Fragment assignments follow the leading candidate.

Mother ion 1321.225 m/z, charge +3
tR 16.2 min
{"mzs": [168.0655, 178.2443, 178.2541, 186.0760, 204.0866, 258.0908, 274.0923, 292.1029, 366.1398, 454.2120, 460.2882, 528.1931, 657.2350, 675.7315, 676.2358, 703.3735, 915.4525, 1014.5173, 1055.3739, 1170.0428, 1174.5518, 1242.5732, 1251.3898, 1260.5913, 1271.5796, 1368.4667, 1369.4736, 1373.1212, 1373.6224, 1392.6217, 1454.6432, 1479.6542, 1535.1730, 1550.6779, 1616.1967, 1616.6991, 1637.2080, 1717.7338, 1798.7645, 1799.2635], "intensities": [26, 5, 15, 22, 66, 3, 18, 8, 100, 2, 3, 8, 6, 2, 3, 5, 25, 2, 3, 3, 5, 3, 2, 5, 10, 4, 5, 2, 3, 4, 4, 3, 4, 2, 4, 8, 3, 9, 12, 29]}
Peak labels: y4 = 460.2882, y6 = 703.3735, y8 = 915.4525, y9 = 1014.5173, y10 = 1174.5518, y12 = 1392.6217, y13 = 1479.6542, HexNAc-2H2O oxonium = 168.0655, HexNAc-H2O oxonium = 186.0760, HexNAc oxonium = 204.0866, HexHexNAc oxonium = 366.1398, Hex2HexNAc oxonium = 528.1931, Y0²⁺ = 1170.0428, Y1²⁺ = 1271.5796, Y2²⁺ = 1373.1212, Y4²⁺ = 1535.1730, Y5²⁺ = 1616.1967, Y2²⁺ iso1 = 1373.6224, Y5²⁺ iso1 = 1616.6991
Proposed peptide: GLTFQQNASSMC[+57.0215]VPDQDTAIR, glycosylated (about 1623 Da of glycan, composition uncertain)
Assignment confidence: probable, 90%
Precursor neutral mass: 3960.653 Da

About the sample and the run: The sample originates from Homo sapiens. Experimental condition: material: blood plasma IgG; clinical group: healthy control. The enzyme used for digestion was trypsin. Setup: Orbitrap Fusion Lumos, HCD.